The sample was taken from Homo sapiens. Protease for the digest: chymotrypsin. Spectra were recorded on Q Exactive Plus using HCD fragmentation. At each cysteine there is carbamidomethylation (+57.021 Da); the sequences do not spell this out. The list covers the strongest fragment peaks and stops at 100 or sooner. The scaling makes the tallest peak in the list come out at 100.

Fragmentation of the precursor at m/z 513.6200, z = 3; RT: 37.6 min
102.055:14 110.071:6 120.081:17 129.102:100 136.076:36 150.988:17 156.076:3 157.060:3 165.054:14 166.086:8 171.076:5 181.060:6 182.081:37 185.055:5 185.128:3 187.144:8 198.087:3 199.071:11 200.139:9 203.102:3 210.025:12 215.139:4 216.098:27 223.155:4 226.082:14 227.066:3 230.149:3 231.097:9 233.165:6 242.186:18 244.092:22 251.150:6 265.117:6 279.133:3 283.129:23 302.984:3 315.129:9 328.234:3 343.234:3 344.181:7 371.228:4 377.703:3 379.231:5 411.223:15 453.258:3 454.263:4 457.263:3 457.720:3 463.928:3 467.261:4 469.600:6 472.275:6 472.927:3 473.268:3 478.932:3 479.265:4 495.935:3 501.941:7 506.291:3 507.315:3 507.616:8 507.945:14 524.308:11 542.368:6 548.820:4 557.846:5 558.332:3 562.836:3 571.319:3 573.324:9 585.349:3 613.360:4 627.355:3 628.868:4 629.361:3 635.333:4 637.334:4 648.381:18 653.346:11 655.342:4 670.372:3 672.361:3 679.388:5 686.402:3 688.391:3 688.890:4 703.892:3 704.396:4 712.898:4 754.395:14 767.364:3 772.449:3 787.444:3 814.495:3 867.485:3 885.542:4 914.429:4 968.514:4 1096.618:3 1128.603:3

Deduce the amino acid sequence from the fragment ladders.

For the precursor at m/z 513.6200 in charge state 3+, the neutral mass is 1537.838 Da.

y-ion ladder, read starting at the C-terminus, from H2O plus a proton (19.018):
y1 182.081: +163.063 = Y
y2 283.129: +101.048 = T
y3 411.223: +128.094 = K
y4 524.308: +113.085 = L/I
y5 653.346: +129.038 = E
y6 754.395: +101.049 = T
y7 867.485: +113.090 = L/I
y9 1096.618: +229.133 = maybe K + T; order not shown
Spacing between the final y ion and MH+: 442.23 = an unassigned stretch

For the b series, read from the N-terminus and start from a proton (1.007):
b2 244.092: +243.085 = maybe D + Q, or E + N, or G + W; order not shown
b3 315.129: +71.037 = A
b5 571.319: +256.190 = a mass that would fit K + K
b6 672.361: +101.042 = T

Joining the ladders at b 315.129 and y 1096.618: 128.11 = K
Joining the ladders at b 571.319 and y 1096.618: 128.08 = K

Reading, N- to C-terminus: {243.085}AKKTLTELKTY (unresolved stretches are given as masses). L is written for L/I.

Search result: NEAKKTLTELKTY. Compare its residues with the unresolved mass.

NE accounts for the 243.085 gap (calc. 243.086).
Total: 1537.835 Da calculated, 1537.838 Da from the precursor.

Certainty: 0.99
Explained peaks:
| m/z | ion |
|---|---|
| 182.081 | y1 |
| 283.129 | y2 |
| 411.223 | y3 |
| 524.308 | y4 |
| 653.346 | y5 |
| 754.395 | y6 |
| 377.703 | y6++ |
| 867.485 | y7 |
| 1096.618 | y9 |
| 548.820 | y9++ |
| 648.381 | y11++ |
| 712.898 | y12++ |
| 244.092 | b2 |
| 315.129 | b3 |
| 571.319 | b5 |
| 672.361 | b6 |
| 628.868 | b11++ |
| 679.388 | b12++ |
| 265.117 | y2-H2O |
| 506.291 | y4-H2O |
| 635.333 | y5-H2O |
| 703.892 | y12-H2O++ |
| 704.396 | y12-NH3++ |
| 226.082 | b2-H2O |
| 227.066 | b2-NH3 |
| 655.342 | b6-NH3 |
| 670.372 | b12-H2O++ |
| 216.098 | a2 |
| 507.616 | precursor-H2O+++ |
| 507.945 | precursor-NH3+++ |
| 187.144 | internal-TL-CO |
| 200.139 | internal-AK |
| 203.102 | internal-TE-CO |
| 215.139 | internal-TL |
| 230.149 | internal-KT |
| 231.097 | internal-TE |
| 242.186 | internal-LK |
| 328.234 | internal-AKK |
| 343.234 | internal-KTL |
| 344.181 | internal-LTE |
| 371.228 | internal-ELK |
| 457.263 | internal-LTEL |
| 472.275 | internal-TELK |
| 102.055 | immonium E |
| 136.076 | immonium Y |